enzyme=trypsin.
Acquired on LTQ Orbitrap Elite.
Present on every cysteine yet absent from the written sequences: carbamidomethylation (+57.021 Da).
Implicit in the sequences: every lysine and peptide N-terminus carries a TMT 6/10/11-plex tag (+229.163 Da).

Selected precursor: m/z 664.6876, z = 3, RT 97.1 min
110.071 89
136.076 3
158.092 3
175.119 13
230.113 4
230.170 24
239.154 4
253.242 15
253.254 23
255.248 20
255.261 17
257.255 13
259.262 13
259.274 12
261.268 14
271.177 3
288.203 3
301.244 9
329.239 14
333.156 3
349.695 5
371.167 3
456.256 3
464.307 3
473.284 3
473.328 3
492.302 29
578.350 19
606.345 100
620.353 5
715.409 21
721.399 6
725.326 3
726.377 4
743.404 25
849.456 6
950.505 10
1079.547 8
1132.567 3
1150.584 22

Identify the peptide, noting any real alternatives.
1. VYNHVAETQTFNALR [99%]

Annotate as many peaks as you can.
110.071 → immonium H
136.076 → immonium Y
158.092 → y1-NH3+
175.119 → y1+
230.113 → int(TQ)
230.170 → intact tag
271.177 → y2-NH3+
288.203 → y2+
301.244 → a1+
329.239 → b1+
333.156 → int(FNA)
456.256 → y4-NH3+
464.307 → a2+
473.284 → y4+
492.302 → b2+
578.350 → a3+
606.345 → b3+
620.353 → y5+
715.409 → a4+
721.399 → y6+
726.377 → b4-NH3+
743.404 → b4+
849.456 → y7+
950.505 → y8+
1079.547 → y9+
1132.567 → y10-H2O+
1150.584 → y10+

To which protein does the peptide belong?
Small subunit ribosomal protein S22 (MGAL_10B065374, A0A8B6G750), residues 227 to 241.